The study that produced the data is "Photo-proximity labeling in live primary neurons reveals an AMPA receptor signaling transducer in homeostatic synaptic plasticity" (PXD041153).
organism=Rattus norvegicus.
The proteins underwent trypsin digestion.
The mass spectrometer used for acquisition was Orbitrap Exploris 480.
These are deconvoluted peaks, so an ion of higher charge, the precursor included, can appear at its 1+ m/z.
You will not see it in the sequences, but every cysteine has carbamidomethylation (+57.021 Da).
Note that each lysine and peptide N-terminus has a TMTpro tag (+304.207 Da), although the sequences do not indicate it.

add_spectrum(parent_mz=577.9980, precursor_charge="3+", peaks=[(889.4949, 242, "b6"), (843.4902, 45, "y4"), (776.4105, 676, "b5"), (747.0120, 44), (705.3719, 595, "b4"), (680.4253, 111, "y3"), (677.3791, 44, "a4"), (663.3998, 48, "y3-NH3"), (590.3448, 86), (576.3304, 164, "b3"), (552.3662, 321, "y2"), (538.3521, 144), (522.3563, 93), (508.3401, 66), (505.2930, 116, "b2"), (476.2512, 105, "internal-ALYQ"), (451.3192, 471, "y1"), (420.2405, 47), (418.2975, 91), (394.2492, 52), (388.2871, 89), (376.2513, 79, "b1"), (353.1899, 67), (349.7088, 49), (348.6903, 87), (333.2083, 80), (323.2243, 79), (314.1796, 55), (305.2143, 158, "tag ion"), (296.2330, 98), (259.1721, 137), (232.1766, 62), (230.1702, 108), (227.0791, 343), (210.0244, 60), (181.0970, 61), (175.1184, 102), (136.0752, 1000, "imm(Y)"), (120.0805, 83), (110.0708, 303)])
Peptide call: AEAEALYQTK - confident
Monoisotopic mass: 1730.9700 Da; Share of listed intensity explained: 63%; Bonds covered: 9 of 9; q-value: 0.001; Order not fixed by the main ion series: none